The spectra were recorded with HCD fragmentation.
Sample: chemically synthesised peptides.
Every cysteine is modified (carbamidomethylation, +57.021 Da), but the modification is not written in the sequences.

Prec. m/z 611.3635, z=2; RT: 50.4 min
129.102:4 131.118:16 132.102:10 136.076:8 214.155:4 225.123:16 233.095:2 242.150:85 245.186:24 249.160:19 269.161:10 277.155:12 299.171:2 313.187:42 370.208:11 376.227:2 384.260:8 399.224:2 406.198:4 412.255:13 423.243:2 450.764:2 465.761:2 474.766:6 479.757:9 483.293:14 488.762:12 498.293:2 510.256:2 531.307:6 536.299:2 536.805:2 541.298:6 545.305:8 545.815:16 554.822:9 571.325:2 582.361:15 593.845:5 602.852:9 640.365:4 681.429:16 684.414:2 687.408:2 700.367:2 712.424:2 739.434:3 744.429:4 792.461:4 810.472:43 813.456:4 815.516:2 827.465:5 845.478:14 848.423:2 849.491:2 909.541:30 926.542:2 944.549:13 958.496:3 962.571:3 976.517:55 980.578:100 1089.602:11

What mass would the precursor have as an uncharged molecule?
The calculation (m/z − 1.00728) × 2 returns 1220.712 Da.

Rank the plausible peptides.
LQAVEVVITHL - firm, 99%

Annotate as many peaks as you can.
132.102 y1
214.155 a2
225.123 b2-NH3
242.150 b2
269.161 y2
299.171 int QAV
313.187 b3
370.208 y3
384.260 a4
399.224 int AVEV
412.255 b4
483.293 y4
541.298 b5
545.815 b10^2
554.822 y10^2
582.361 y5
602.852 parent-NH3^2
640.365 b6
681.429 y6
739.434 b7
792.461 y7-H2O
810.472 y7
909.541 y8
962.571 y9-H2O
980.578 y9

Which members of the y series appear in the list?
y1, y2, y3, y4, y5, y6, y7, y8, y9 and y10.

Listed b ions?
b2, b3, b4, b5, b6, b7 and b10.

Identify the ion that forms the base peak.
At m/z 980.578 the ion is y9, which denotes the last 9 residues (AVEVVITHL), charge 1+.

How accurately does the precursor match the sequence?
Theoretical m/z 611.3637; mass error -0.3 ppm.